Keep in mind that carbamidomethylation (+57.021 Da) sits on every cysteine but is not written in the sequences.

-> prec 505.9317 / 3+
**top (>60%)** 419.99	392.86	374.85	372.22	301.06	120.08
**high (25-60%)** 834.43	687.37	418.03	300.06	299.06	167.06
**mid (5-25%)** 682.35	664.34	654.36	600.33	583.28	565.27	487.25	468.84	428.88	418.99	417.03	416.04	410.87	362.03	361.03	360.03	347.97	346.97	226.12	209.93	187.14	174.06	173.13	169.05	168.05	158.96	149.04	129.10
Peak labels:
120.08,immonium F
129.10,y1-H2O+
372.22,y3+
487.25,y4+
565.27,b5-H2O+
583.28,b5+
600.33,y5+
654.36,a6+
664.34,b6-H2O+
682.35,b6+
687.37,y6+
834.43,y7+
Sequence: KHDTTVFSIDPQK (prob. 0.99)
Chemical formula: C67H106N18O22; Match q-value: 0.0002; Protein: ABC efflux transporter, FtsX-domain permease protein (NVIE_028560, A0A060HPR4); Position in protein: 120-132; Taxon: Nitrososphaera viennensis; Measured neutral mass: 1514.773 Da

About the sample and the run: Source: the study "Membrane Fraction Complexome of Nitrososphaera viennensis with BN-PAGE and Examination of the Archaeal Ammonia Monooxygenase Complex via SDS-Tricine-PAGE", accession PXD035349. This one is from Nitrososphaera viennensis EN76. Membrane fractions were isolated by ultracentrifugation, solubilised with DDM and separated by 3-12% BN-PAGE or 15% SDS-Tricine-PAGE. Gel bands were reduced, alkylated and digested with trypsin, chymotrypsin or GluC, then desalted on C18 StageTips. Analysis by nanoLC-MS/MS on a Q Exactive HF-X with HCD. Protease used: trypsin. Fragment peaks have been charge-reduced to 1+ wherever their charge could be determined.